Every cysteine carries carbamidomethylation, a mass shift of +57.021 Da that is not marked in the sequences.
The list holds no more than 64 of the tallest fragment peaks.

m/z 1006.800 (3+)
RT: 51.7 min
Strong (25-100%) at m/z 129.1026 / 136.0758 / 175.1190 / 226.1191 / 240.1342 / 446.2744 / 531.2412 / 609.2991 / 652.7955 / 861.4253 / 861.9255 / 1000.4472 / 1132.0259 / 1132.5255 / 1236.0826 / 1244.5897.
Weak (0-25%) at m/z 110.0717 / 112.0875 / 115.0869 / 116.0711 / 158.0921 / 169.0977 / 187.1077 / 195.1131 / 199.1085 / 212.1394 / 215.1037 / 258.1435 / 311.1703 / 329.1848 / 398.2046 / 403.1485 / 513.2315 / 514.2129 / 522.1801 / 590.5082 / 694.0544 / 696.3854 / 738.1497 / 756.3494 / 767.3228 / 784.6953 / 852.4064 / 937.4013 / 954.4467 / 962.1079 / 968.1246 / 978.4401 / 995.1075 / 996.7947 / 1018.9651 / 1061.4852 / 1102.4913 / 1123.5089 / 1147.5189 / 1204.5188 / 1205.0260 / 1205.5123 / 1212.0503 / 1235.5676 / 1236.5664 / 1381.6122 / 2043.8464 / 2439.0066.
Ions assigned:
112.0875  imm R-NH3
158.0921  y1-NH3
175.1190  y1
226.1191  PQ internal
240.1342  b2-H2O
258.1435  b2
311.1703  b3-H2O
329.1848  b3
398.2046  b4-H2O
403.1485  EASD internal
446.2744  y4
513.2315  b5-H2O
514.2129  b5-NH3
531.2412  b5
756.3494  b7
852.4064  y15-H2O 2+
861.4253  y15 2+
861.9255  y15 2+ isotope
937.4013  y8
954.4467  y17 2+
1018.9651  y18 2+
1123.5089  y20-NH3 2+
1132.0259  y20 2+
1132.5255  y20 2+ isotope
1235.5676  y22-H2O 2+
1236.0826  y22-NH3 2+
1244.5897  y22 2+
Proposed sequence: KEASDPQPEEADGGLKSWRESCDSALR 0.90
Mods: only the fixed ones
Elemental formula: C124H196N38O48S
Bond coverage: 10 of 26
From protein: F-actin-capping protein subunit alpha-1 (CAPZA1, P52907)

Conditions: The material is from Homo sapiens. The sample: material: peripheral blood mononuclear cells; treatment: inflammatory stimulation plus dexamethasone; extract: nuclear proteins; method: Q Exactive LC-MS/MS. Digestion: trypsin. Ions fragmented via HCD.